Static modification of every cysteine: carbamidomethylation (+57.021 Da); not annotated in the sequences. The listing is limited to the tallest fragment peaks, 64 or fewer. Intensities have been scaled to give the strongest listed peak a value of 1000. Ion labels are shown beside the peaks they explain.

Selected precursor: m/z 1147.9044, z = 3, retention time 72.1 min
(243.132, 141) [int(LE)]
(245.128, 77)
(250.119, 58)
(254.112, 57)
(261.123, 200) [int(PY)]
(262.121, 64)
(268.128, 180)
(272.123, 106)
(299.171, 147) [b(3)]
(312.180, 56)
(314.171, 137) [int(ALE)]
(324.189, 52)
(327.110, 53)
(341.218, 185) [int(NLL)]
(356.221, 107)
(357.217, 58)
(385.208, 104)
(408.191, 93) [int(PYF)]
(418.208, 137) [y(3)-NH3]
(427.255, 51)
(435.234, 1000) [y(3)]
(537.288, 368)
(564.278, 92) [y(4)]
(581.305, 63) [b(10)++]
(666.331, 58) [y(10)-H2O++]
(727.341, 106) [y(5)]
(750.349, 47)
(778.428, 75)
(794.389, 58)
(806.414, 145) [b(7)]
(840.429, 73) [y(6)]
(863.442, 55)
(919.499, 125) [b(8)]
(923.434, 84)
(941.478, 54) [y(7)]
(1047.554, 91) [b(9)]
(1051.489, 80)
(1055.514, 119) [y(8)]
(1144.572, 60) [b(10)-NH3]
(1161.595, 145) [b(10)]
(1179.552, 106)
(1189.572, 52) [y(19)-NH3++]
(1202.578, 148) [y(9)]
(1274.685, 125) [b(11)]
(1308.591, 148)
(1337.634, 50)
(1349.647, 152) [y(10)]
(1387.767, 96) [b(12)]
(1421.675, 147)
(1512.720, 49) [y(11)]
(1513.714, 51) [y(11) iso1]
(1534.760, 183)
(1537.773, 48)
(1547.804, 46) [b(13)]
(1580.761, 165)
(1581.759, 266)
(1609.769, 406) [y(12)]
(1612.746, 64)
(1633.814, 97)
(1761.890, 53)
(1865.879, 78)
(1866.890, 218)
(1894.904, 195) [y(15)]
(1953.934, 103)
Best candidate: INALEQHIQNLLCPSTPYFFNTLYEPYR (confidence 99%)
Modified residues: only the fixed ones
Monoisotopic mass: 3440.6863 Da
Matched intensity: 56%
Backbone bonds with an ion: 18 of 27
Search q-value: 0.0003
Order not fixed by the main ion series: I1-A3, L4-H7, P14-T16, P26-R28

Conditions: The enzyme used for digestion was trypsin. Fragmentation = HCD.